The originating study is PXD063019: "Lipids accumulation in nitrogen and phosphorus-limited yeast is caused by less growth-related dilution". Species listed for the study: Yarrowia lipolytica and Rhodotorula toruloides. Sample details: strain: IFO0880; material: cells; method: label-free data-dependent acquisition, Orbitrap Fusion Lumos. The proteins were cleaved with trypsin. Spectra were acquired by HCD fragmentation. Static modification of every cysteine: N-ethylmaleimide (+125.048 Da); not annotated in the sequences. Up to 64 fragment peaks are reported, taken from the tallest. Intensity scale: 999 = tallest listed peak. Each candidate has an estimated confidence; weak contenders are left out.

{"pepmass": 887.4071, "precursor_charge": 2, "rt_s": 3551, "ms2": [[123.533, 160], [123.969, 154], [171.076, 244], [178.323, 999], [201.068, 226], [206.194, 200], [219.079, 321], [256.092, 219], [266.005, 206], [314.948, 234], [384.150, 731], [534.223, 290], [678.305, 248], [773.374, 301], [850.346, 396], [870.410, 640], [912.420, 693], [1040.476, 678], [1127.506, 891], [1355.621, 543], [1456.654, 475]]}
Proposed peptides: {"MSVTDLSGAPHGPVDQY": "99%"}
Modified residues: none
Calculated monoisotopic mass: 1772.8039 Da
Error: -2.4 ppm
Explained intensity: 49%
Bond coverage: 8 of 16
Residues the ladder does not order: M1-S2, G8-A9, P10-H11, G12-Y17
Peak identities:
678.305 y6
912.420 y8
1040.476 y10
1127.506 y11
1355.621 y13
1456.654 y14
219.079 b2
534.223 b5
201.068 b2-H2O